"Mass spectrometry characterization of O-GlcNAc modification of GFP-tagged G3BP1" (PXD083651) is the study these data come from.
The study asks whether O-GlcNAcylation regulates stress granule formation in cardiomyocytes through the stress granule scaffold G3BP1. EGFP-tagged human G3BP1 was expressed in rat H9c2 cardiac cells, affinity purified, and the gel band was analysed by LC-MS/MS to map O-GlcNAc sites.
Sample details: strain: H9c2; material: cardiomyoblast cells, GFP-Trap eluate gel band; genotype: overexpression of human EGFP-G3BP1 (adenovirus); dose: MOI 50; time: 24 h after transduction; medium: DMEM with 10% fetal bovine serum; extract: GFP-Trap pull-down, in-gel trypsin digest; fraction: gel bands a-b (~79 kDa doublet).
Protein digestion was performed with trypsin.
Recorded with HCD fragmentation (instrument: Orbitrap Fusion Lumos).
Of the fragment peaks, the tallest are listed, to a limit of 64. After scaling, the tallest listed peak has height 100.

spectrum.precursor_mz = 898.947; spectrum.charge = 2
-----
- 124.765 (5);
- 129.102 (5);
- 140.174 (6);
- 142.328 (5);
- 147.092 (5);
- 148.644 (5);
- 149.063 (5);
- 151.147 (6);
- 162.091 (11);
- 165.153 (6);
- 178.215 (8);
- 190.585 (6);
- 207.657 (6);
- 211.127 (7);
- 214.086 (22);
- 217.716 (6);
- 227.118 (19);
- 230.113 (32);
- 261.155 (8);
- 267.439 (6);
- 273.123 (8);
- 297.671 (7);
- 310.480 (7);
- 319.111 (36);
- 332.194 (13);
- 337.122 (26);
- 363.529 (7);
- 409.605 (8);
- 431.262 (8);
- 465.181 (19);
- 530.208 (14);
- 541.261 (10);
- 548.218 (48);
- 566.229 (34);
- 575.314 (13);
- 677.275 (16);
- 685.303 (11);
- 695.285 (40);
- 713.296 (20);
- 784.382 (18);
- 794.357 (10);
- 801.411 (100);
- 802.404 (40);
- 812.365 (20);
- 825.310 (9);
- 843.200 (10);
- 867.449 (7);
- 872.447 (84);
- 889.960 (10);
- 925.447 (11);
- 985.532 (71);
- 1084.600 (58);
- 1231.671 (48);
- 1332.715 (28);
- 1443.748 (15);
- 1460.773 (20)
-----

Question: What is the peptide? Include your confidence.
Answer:
#1 [+42.0106]-FM[+15.9949]QTFVLAPEGSVANK: high, 85%
#2 other: very low, 15%

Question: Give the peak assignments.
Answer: 801.411 = y8 | 872.447 = y9 | 985.532 = y10 | 1084.600 = y11 | 1231.671 = y12 | 548.218 = b4-H2O | 695.285 = b5-H2O | 319.111 = b2-H2O | 566.229 = b4 | 230.113 = int. QT | 1332.715 = y13 | 337.122 = b2 | 812.365 = b6 | 713.296 = b5 | 1460.773 = y14 | 465.181 = b3 | 784.382 = y8-NH3 | 1443.748 = y14-NH3 | 332.194 = y3 | 575.314 = y6 | 685.303 = a5 | 162.091 = a1 | 925.447 = b7 | 794.357 = b6-H2O | 541.261 = int. PEGSVA | 273.123 = b2-CH4SO | 261.155 = y2 | 431.262 = y4 | 129.102 = y1-H2O

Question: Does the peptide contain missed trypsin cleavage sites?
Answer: No.

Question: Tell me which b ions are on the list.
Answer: b2, b3, b4, b5, b6 and b7.